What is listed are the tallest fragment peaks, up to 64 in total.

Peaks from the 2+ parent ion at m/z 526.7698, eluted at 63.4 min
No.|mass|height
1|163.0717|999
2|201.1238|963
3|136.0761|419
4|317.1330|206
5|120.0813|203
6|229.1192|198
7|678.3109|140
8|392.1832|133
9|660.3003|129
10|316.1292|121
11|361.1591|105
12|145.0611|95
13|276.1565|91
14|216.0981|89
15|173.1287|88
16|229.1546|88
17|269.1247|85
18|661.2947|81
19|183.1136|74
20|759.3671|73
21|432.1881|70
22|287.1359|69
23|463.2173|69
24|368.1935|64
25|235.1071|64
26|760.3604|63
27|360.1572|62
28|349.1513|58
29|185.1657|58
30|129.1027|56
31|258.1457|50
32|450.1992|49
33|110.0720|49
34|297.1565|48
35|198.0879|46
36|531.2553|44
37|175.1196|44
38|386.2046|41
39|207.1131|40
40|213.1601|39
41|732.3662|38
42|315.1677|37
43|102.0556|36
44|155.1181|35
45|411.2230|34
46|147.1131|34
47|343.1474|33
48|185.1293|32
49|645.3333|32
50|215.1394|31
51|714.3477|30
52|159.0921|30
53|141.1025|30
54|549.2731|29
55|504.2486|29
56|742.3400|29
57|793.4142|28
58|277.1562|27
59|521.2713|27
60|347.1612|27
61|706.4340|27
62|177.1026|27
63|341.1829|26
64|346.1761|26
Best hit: DLYANTVLSG 99%
Modified residues: none
Formula: C46H73N11O17
Theoretical neutral mass: 1051.5186 Da
Precursor mass error: +6.1 ppm
Share of listed intensity explained: 67%
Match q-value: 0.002
Order not shown by the fragments: D1-L2, N5-T6, S9-G10
Explained peaks: 136.0761 imm(Y) | 145.0611 y2-H2O | 163.0717 y2 | 185.1657 VL-CO internal | 198.0879 NT-H2O internal | 201.1238 a2 | 207.1131 YA-CO internal | 213.1601 VL internal | 216.0981 NT internal | 229.1192 b2 | 235.1071 YA internal | 258.1457 y3-H2O | 269.1247 ANT-H2O internal | 276.1565 y3 | 277.1562 LY internal | 287.1359 ANT internal | 297.1565 NTV-H2O internal | 315.1677 NTV internal | 349.1513 YAN internal | 386.2046 ANTV internal | 392.1832 b3 | 450.1992 YANT internal | 463.2173 b4 | 660.3003 b6-H2O | 678.3109 b6 | 759.3671 b7-H2O | 760.3604 b7-NH3

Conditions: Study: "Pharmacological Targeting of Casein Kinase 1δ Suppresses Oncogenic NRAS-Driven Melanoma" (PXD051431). The material is from Homo sapiens. The study asks how oncogenic NRAS Q61 mutants are stabilised in melanoma and identifies CK1δ and the deubiquitinase USP46 as regulators. Tandem affinity purification coupled to mass spectrometry was used to find interactors of FLAG-S-tagged NRAS Q61R and USP46, compared with an empty vector control, in melanoma cells. The protease here was trypsin. The peptide ions were fragmented by HCD; the mass spectrometer was Q Exactive.